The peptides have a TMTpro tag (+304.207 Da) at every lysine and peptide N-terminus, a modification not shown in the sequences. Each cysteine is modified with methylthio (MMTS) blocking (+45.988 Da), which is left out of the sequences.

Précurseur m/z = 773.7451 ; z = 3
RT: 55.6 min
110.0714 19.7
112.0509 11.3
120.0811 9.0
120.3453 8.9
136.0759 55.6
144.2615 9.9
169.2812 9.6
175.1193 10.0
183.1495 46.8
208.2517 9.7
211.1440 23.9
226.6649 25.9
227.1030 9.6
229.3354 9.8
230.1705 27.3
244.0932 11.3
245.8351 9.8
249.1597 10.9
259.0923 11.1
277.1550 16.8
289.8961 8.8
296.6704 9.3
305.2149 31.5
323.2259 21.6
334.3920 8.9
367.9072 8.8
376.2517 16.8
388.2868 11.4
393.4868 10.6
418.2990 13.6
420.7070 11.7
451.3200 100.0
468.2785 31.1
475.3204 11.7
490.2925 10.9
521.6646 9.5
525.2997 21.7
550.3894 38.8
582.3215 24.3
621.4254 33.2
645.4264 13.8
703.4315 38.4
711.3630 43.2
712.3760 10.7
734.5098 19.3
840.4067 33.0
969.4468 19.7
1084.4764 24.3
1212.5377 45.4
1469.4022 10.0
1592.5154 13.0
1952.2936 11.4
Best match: YGGEEEDQPIYLAVK, probability 0.99
PTMs: only the fixed ones; Error: -6.7 ppm; Bonds covered: 12 of 14; Protein: Neudesin (NENF, Q9UMX5); Measured neutral mass: 2318.213 Da; Residues the ladder does not order: P9-Y11
Matched peaks: 136.08 = Y immonium, 183.15 = PI-CO internal, 211.14 = PI internal, 244.09 = DQ internal, 249.16 = IY-CO internal, 259.09 = EE internal, 277.16 = IY internal, 305.21 = tag ion, 451.32 = y1, 468.28 = b1, 525.30 = b2, 550.39 = y2, 582.32 = b3, 621.43 = y3, 711.36 = b4, 734.51 = y4, 840.41 = b5, 969.45 = b6, 1084.48 = b7, 1212.54 = b8

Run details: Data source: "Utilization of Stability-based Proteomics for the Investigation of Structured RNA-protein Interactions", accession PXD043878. Species of origin: Homo sapiens. The sample: strain: LNCaP; material: nuclear lysate. The peptides result from digestion with trypsin. The instrument in this experiment was Orbitrap Exploris 480; ions were fragmented by HCD.